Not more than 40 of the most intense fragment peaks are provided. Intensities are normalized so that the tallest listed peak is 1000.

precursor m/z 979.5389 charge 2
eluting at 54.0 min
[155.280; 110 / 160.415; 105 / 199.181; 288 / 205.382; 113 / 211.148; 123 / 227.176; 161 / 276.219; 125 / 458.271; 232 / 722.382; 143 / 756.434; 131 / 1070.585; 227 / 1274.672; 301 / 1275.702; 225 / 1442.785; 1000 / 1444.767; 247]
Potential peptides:
- LLTSTPAGFTNVLNAPSVR (90%)
PTMs: none | Molecular formula: C87H144N24O27 | Monoisotopic mass: 1957.0633 Da | Precursor mass error: -0.0 ppm | Intensity explained: 66% | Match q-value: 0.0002 | Measured neutral mass: 1957.063 Da
Matched peaks:
199.181 a2
227.176 b2
458.271 y4
756.434 y7
1070.585 y10
1274.672 y12
1442.785 y14

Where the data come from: Protease: trypsin. The peptide ions were fragmented by HCD; the mass spectrometer was Q Exactive.